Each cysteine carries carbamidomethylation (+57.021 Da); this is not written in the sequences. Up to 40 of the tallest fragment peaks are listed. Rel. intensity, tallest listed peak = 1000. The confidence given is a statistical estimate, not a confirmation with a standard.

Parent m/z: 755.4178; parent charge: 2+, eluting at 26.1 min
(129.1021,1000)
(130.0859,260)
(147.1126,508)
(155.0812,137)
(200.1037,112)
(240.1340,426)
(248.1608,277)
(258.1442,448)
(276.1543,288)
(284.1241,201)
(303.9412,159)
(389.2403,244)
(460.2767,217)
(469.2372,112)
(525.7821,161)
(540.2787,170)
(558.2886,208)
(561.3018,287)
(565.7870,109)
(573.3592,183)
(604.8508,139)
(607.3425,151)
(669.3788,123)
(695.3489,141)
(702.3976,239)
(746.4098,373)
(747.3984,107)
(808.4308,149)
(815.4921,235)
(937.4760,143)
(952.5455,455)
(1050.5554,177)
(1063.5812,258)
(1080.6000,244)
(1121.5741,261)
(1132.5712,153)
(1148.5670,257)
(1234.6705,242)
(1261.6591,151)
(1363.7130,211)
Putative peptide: ATEKQHIELALEK (99%)
Chemical formula: C66H112N18O22
Mass error: +0.8 ppm
Bonds covered: 11 of 12
Species: Mus musculus
Assigned peaks:
ion	m/z
y1-H2O+	129.1021
y1-NH3+	130.0859
y1+	147.1126
b2-H2O+	155.0812
y2-H2O+	258.1442
y2+	276.1543
b3-H2O+	284.1241
y3+	389.2403
y4+	460.2767
b8++	469.2372
b9++	525.7821
b5-H2O+	540.2787
b5+	558.2886
b10++	561.3018
y5+	573.3592
y10++	604.8508
y11++	669.3788
b6+	695.3489
y6+	702.3976
prec-H2O++	746.4098
b7+	808.4308
y7+	815.4921
b8+	937.4760
y8+	952.5455
b9+	1050.5554
y9-NH3+	1063.5812
y9+	1080.6000
b10+	1121.5741
b11+	1234.6705
b12+	1363.7130

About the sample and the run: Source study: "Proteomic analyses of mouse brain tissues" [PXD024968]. Species of origin: Mus musculus. Enzymatic digestion was performed using trypsin. Run on Q Exactive HF, fragmented with HCD.